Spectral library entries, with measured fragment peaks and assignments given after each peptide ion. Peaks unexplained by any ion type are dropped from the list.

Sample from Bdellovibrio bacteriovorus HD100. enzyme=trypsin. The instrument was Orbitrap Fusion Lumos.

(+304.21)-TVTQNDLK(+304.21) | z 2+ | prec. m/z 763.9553
305.214 27 cleaved tag
378.267 11 a1
406.261 64 b1
433.306 2 y1-H2O
451.319 71 y1
459.182 3 internal-TQND
477.335 15 a2
487.319 10 b2-H2O
505.330 55 b2
564.403 88 y2
578.381 4 a3
588.366 7 b3-H2O
606.377 37 b3
662.403 3 y3-NH3
679.430 27 y3
706.440 7 a4
716.426 6 b4-H2O
734.435 32 b4
754.948 24 parent-H2O++
755.441 32 parent-NH3++
776.448 4 y4-NH3
793.474 36 y4
820.486 5 a5
848.478 25 b5
904.504 9 y5-NH3
921.533 23 y5
946.484 5 b6-NH3
963.505 100 b6
1004.567 4 y6-H2O
1022.578 50 y6
1048.589 7 a7
1059.558 3 b7-NH3
1076.589 34 b7
1104.629 3 y7-NH3
1121.646 27 y7
Confidence: 0.99

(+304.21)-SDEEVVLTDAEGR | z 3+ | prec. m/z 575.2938
232.140 12 y2
305.214 31 cleaved tag
432.219 34 y4
547.247 19 y5
636.313 23 b3
648.295 48 y6
737.365 11 a4
761.377 39 y7
765.355 100 b4
836.430 6 a5
860.441 22 y8
864.426 57 b5
963.496 7 b6
Confidence: 0.99

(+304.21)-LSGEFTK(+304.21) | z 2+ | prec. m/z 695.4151
305.214 54 cleaved tag
390.303 43 a1
418.298 100 b1
451.319 76 y1
477.332 5 a2
505.329 38 b2
534.352 5 a3
552.366 62 y2
562.351 21 b3
663.400 18 a4
686.412 19 parent-H2O++
691.393 70 b4
699.435 56 y3
810.467 22 y4-H2O
828.471 14 y4
838.461 49 b5
885.497 40 y5
939.508 41 b6
954.516 6 y6-H2O
972.529 100 y6
Confidence: 0.99

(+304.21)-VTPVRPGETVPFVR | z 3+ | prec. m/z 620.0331
175.119 53 y1
217.133 8 internal-PF-CO
245.128 19 internal-PF
257.161 11 y2-NH3
274.187 5 y2
284.124 7 internal-PGE
305.214 8 cleaved tag
344.196 7 internal-VPF
376.288 6 a1
385.171 4 internal-PGET
404.282 20 b1
429.280 28 b5++
484.238 4 internal-PGETV
487.319 7 b2-H2O
505.330 41 b2
518.307 29 y4
570.815 7 y10-NH3++
570.836 8 b8++
579.328 5 y10++
670.895 57 b10++
701.448 10 b4
718.418 18 y6
727.909 17 y13++
792.956 46 b12++
904.489 14 y8
983.535 4 y9-H2O
1001.540 100 y9
1140.619 9 y10-NH3
1336.735 22 y12-NH3
1340.787 3 b10
1437.781 10 y13-NH3
Confidence: 0.99

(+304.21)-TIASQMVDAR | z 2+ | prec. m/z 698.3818
229.129 5 y2-NH3
246.156 100 y2
305.214 6 cleaved tag
344.155 5 y3-NH3
361.182 5 y3
378.266 1 a1
406.261 15 b1
418.174 1 internal-ASQM
443.225 2 y4-NH3
460.251 2 y4
491.350 2 a2
501.336 2 b2-H2O
519.345 12 b2
562.387 1 a3
590.383 13 b3
591.292 2 y5
659.401 2 b4-H2O
677.416 8 b4
689.378 6 parent-H2O++
719.350 2 y6
777.476 3 a5
787.460 4 b5-H2O
789.357 1 y7-NH3
805.473 17 b5
806.381 5 y7
877.417 10 y8
908.518 2 a6
936.512 10 b6
990.500 11 y9
1035.579 3 b7
1150.607 24 b8
Confidence: 0.99

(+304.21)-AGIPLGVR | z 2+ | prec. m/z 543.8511
175.119 40 y1
257.160 5 y2-NH3
268.165 16 internal-GIP
271.176 4 y5++
305.214 4 cleaved tag
314.181 17 y3-NH3
331.208 5 y3
348.256 5 a1
367.234 14 internal-PLGV
376.251 14 b1
427.265 4 y4-NH3
433.272 32 b2
518.361 20 a3
524.318 57 y5-NH3
534.843 7 parent-H2O++
541.344 36 y5
546.356 100 b3
643.408 2 b4
654.429 4 y6
711.449 19 y7
728.496 4 a5
756.493 11 b5
813.512 24 b6
Confidence: 0.99